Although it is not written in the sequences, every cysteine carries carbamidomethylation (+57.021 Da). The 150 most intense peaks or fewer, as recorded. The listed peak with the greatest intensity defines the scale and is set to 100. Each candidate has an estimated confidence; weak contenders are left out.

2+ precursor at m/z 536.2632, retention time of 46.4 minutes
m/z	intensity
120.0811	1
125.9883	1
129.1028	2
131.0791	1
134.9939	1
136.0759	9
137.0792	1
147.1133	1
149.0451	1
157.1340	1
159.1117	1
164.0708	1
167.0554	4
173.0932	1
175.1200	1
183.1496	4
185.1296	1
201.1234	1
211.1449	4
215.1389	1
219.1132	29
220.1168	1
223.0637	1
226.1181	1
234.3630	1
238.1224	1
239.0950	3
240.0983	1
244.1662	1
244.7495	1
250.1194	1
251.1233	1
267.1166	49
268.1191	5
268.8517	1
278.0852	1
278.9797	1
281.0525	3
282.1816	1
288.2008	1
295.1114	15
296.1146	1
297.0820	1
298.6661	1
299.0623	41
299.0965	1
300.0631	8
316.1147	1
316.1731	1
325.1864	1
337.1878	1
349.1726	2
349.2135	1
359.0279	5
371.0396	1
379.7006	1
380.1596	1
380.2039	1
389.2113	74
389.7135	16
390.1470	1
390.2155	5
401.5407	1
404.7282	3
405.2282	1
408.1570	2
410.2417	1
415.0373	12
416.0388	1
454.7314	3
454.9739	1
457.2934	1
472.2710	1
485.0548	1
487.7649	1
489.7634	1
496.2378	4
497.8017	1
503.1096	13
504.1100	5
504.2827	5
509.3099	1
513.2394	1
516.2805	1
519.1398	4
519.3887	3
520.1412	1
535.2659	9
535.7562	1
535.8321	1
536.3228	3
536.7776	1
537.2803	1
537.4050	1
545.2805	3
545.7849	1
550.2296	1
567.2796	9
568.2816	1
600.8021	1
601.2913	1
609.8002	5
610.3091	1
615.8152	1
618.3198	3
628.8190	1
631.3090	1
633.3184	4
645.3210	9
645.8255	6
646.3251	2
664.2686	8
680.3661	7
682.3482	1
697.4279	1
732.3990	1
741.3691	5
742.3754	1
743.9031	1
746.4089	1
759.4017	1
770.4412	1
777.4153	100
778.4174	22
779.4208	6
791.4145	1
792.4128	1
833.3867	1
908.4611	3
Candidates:
#1 YMPLAFSDK [99%]
Calculated monoisotopic mass: 1070.5107 Da | Precursor error: +1.1 ppm | Matched intensity: 62% | Source protein: Dynactin subunit 4 (DCTN4, Q9UJW0) | Position in protein: 173-181 | Taxon: Homo sapiens | Neutral mass: 1070.512 Da
Assignments: 120.0811 = Imm-F, 129.1028 = y1-H2O, 136.0759 = Imm-Y, 137.0792 = Imm-Y 13C, 147.1133 = y1, 157.1340 = int LA-CO, 183.1496 = int PL-CO, 185.1296 = int LA, 211.1449 = int PL, 219.1132 = int AF, 220.1168 = int AF 13C, 267.1166 = a2, 268.1191 = a2 13C, 282.1816 = int PLA, 295.1114 = b2, 296.1146 = b2 13C, 349.1726 = y3, 380.2039 = y7-H2O++, 389.2113 = y7++, 389.7135 = y7++ 13C, 390.2155 = y7++ 13C2, 454.7314 = y8++, 496.2378 = y4, 516.2805 = int PLAFS, 567.2796 = y5, 568.2816 = y5 13C, 631.3090 = int PLAFSD, 680.3661 = y6, 759.4017 = y7-H2O, 777.4153 = y7, 778.4174 = y7 13C, 779.4208 = y7 13C2, 908.4611 = y8

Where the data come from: Sample species: Homo sapiens. Fragmentation was carried out by HCD.